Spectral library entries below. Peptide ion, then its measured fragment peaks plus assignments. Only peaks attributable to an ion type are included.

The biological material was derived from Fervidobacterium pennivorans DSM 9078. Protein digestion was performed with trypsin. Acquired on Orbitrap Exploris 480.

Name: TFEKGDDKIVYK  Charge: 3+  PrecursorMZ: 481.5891
120.081 25 F immonium
129.102 100 y1-H2O
130.086 27 y1-NH3
136.076 27 Y immonium
147.113 47 y1
185.164 3 int(IV-CO)
213.160 4 int(IV)
221.129 68 a2
240.134 14 int(EK-H2O)
244.129 3 int(DK)
249.124 15 b2
258.145 3 int(EK)
292.166 4 y2-H2O
301.152 4 int(KGD)
310.176 27 y2
383.229 9 y6^2
409.245 13 y3
522.328 11 y4
533.301 8 y9^2
588.816 8 y10-H2O^2
597.821 6 y10^2
671.356 6 y11^2
678.308 7 b6
793.337 3 b7
919.483 3 y8-H2O
937.499 12 y8
Estimated probability: 99%

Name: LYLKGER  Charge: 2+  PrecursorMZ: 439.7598
136.076 78 Y immonium
157.110 1 y1-H2O
158.094 1 y1-NH3
175.119 15 y1
236.631 2 y4-NH3^2
242.187 6 int(LK)
245.144 8 y4^2
249.161 86 a2
277.156 36 b2
301.685 15 y5^2
304.163 2 y2
315.168 1 int(KGE)
344.158 3 y3-NH3
361.184 37 y3
383.217 30 y6^2
390.240 1 b3
428.249 1 int(LKGE)
471.273 1 y4-H2O
472.252 4 y4-NH3
489.279 65 y4
584.351 2 y5-H2O
585.338 5 y5-NH3
602.364 100 y5
765.427 29 y6
Estimated probability: 99%

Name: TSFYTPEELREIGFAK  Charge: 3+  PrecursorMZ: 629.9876
120.081 100 F immonium
129.102 18 y1-H2O
130.086 10 y1-NH3
136.076 28 Y immonium
147.113 22 y1
161.092 41 a2
171.076 7 b2-H2O
189.087 26 b2
199.107 3 int(TP)
200.139 3 y2-H2O
207.113 13 int(SF-CO)
218.150 15 y2
227.103 3 int(PE)
235.108 4 int(SF)
237.123 10 int(YT-CO)
265.118 7 int(YT)
283.144 24 int(FY-CO)
311.139 13 int(FY)
318.144 18 b3-H2O
336.155 5 b3
356.145 3 int(PEE)
412.185 4 int(FYT)
422.239 7 y4
531.798 3 y9^2
535.323 3 y5
596.317 3 y10^2
635.841 3 y11-H2O^2
636.339 3 y11-NH3^2
644.847 71 y11^2
686.365 4 y12-H2O^2
695.371 44 y12^2
767.901 6 y13-H2O^2
768.393 6 y13-NH3^2
776.903 24 y13^2
820.462 3 y7
841.430 3 y14-H2O^2
850.438 15 y14^2
893.956 3 y15^2
894.453 4 y15^2 isotope
933.546 5 y8
1045.566 2 y9-NH3
1062.595 4 y9
1191.627 5 y10
1271.667 3 y11-NH3
1288.689 32 y11
1389.735 6 y12
Estimated probability: 99%

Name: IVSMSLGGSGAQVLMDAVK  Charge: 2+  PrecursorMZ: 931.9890
129.102 21 y1-H2O
147.113 22 y1
185.165 45 a2
213.160 30 b2
229.155 14 y2-NH3
282.182 26 b3-H2O
288.102 18 int(SMS-H2O)
300.192 21 b3
306.110 16 int(SMS)
500.250 12 b5-H2O
563.284 16 y5
676.367 23 y6
1031.544 26 y10
1118.583 12 y11
1175.602 33 y12
1232.625 100 y13
1345.718 28 y14
1432.747 30 y15
1650.795 13 y17
1651.805 14 y17 isotope
Estimated probability: 99%

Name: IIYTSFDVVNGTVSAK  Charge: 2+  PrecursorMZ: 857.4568
120.081 16 F immonium
129.102 33 y1-H2O
130.086 5 y1-NH3
136.076 61 Y immonium
147.113 17 y1
159.113 4 int(VS-CO)
187.108 4 int(VS)
199.180 100 a2
200.140 5 y2-H2O
218.150 6 y2
227.175 81 b2
237.123 14 int(YT-CO)
247.108 8 int(YT-H2O)
249.160 7 int(IY-CO)
258.145 3 int(GTV)
265.118 15 int(YT)
277.155 5 int(IY)
305.183 18 y3
350.135 8 int(SFD)
360.191 4 int(IYT-H2O)
378.203 4 int(IYT)
390.239 11 b3
404.250 11 y4
451.184 6 int(TSFD)
505.301 4 y5
560.306 4 b5-H2O
562.319 17 y6
659.333 6 y7-NH3
676.364 36 y7
775.430 41 y8
874.497 24 y9
989.525 38 y10
1119.571 4 y11-NH3
1136.591 34 y11
1206.589 7 y12-NH3
1223.626 41 y12
1306.673 5 y13-H2O
1324.673 32 y13
1469.721 6 y14-H2O
1487.738 34 y14
Estimated probability: 99%

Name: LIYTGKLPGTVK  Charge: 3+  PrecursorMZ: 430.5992
129.102 86 y1-H2O
130.086 33 y1-NH3
136.076 100 Y immonium
147.113 57 y1
199.180 82 a2
227.175 20 b2
251.155 9 y5^2
256.129 8 int(PGT)
347.228 10 y3
400.255 14 y8^2
450.779 23 y9^2
483.292 7 y5-H2O
501.302 56 y5
532.310 17 y10^2
799.506 24 y8
900.551 24 y9
Estimated probability: 99%